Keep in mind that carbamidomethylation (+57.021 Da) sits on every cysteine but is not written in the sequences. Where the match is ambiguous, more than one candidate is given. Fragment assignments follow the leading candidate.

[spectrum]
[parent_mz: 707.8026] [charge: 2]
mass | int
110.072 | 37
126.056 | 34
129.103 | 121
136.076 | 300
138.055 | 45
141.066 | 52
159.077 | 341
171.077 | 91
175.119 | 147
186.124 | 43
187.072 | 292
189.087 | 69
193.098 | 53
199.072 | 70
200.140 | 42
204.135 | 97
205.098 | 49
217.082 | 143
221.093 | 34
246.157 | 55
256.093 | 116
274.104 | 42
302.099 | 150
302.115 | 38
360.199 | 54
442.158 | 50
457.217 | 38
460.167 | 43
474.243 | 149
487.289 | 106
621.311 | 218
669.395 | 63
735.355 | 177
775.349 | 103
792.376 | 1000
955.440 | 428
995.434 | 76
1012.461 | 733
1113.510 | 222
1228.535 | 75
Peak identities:
mz,ion
792.376,y7
1012.461,y9
955.440,y8
159.077,a2
136.076,immonium Y
187.072,b2
1113.510,y10
621.311,y5
735.355,y6
302.099,b3
474.243,y4
175.119,y1
217.082,int DT
775.349,y7-NH3
995.434,y9-NH3
1228.535,y11
199.072,int DT-H2O
189.087,int DT-CO
246.157,y2
360.199,y3
193.098,int GY-CO
442.158,b5-H2O
460.167,b5
274.104,a3
457.217,y4-NH3
221.093,int GY
First choice: DADTGYGNFNNAR
Conf.: 99%
Elemental formula: C58H83N19O23 | Monoisotopic mass: 1413.5909 Da | Matched intensity: 84% | Bond coverage: 11 of 12 | Protein match: phosphoenolpyruvate mutase (A0A913Y5X4) | Protein positions: 110-122

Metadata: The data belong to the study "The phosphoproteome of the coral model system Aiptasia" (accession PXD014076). Sampled organism(s): Exaiptasia diaphana. Conditions of this sample: material: whole anemones; extract: TiO2 phosphopeptide enrichment after high pH fractionation. Protein digestion was performed with trypsin. Where isotope peaks gave a fragment's charge, it was converted to its singly charged m/z.